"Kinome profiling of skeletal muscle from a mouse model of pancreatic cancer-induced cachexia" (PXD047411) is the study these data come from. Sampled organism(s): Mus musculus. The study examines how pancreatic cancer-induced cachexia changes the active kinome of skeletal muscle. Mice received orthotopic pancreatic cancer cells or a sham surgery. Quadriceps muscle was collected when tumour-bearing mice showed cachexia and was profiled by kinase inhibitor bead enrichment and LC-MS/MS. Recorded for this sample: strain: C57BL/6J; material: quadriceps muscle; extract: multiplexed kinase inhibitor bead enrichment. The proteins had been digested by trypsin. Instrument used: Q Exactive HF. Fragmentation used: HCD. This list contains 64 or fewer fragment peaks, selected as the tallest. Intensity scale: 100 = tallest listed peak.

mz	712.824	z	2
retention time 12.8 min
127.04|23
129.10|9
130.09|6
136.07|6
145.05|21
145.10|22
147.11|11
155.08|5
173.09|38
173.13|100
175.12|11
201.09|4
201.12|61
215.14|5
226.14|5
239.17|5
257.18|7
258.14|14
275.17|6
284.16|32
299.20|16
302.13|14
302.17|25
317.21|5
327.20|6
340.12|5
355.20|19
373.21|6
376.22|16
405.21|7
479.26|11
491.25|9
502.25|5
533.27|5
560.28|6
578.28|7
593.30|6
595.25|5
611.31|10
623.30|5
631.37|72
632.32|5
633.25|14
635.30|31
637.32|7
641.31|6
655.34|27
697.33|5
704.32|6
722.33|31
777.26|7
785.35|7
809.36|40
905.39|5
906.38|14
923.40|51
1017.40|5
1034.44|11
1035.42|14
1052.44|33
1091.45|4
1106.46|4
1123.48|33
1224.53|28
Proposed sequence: SLTAENSSGSDTQK 99%
PTMs: none | Molecular formula: C55H93N17O27 | Monoisotopic mass: 1423.6427 Da | Share of listed intensity explained: 69% | Backbone bonds with an ion: 12 of 13 | Source protein: Titin (Ttn, A2ASS6) | Measured neutral mass: 1423.633 Da | Residues the ladder does not order: S1-L2
Peak annotations:
129.10 → y1-H2O
130.09 → y1-NH3
145.10 → internal TA-CO
147.11 → y1
155.08 → internal TA-H2O
173.09 → internal TA
173.13 → a2
201.09 → internal AE
201.12 → b2
215.14 → internal LT
258.14 → y2-NH3
275.17 → y2
284.16 → b3-H2O
302.13 → internal TAE
302.17 → b3
355.20 → b4-H2O
373.21 → b4
376.22 → y3
491.25 → y4
502.25 → b5
578.28 → y5
635.30 → y6
704.32 → precursor-NH3++
722.33 → y7
809.36 → y8
905.39 → y9-H2O
906.38 → y9-NH3
923.40 → y9
1034.44 → y10-H2O
1035.42 → y10-NH3
1052.44 → y10
1106.46 → y11-NH3
1123.48 → y11
1224.53 → y12